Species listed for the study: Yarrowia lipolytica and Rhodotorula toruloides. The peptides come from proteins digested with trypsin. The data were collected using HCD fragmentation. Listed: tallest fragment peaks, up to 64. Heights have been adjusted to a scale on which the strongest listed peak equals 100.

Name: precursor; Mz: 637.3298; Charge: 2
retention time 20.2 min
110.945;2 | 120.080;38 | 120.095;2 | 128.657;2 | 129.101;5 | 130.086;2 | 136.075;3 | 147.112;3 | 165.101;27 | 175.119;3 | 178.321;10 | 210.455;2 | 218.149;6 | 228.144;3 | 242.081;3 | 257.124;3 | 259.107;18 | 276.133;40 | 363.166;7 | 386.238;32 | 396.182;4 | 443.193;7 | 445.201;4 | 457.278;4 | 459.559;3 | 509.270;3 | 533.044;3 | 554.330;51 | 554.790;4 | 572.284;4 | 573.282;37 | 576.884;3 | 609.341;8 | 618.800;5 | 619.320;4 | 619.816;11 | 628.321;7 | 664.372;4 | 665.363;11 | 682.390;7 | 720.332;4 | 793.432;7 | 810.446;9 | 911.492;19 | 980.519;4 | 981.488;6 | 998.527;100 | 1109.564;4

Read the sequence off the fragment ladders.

The precursor at m/z 637.3298, charge 2+, has a neutral mass of 1272.645 Da.

Here is the y series, read from the C-terminus and starting from water plus a proton (19.018):
y1 147.112: +128.094 = K
y2 218.149: +71.037 = A
y4 386.238: +168.089 = a gap that fits A + P (order open)
y5 457.278: +71.040 = A
y6 554.330: +97.052 = P
y7 682.390: +128.060 = Q
y8 810.446: +128.056 = Q
y9 911.492: +101.046 = T
y10 998.527: +87.035 = S
What remains between the final y ion and the whole peptide (MH+)? 275.13 = a gap that fits F + Q, or K + M(+15.99) (order open)

b series (read from the N-terminus; start 1.007, a proton):
b2 276.133: +275.126 = a gap that fits F + Q, or K + M(+15.99) (order open)
b3 363.166: +87.033 = S
b(n) 720.332: +357.166 = a gap, not read here

That gives <275.126>STQQPA<168.089>AK; these steps do not settle the rest.

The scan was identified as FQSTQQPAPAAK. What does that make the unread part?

275.126 = FQ (calculated 275.127)
168.089 = PA (calculated 168.090)
Peptide mass: 1272.646 Da (calculated).

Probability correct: 0.99
Peak identities: 120.08 [F immonium], 129.10 [y1-18], 130.09 [y1-17], 147.11 [y1], 218.15 [y2], 257.12 [QQ internal], 259.11 [b2-17], 276.13 [b2], 363.17 [b3], 386.24 [y4], 445.20 [QSTQ internal], 457.28 [y5], 554.33 [y6], 554.79 [y11-18^2], 628.32 [precursor-18^2], 665.36 [y7-17], 682.39 [y7], 720.33 [b6], 793.43 [y8-17], 810.45 [y8], 911.49 [y9], 980.52 [y10-18], 981.49 [y10-17], 998.53 [y10], 1109.56 [y11-17]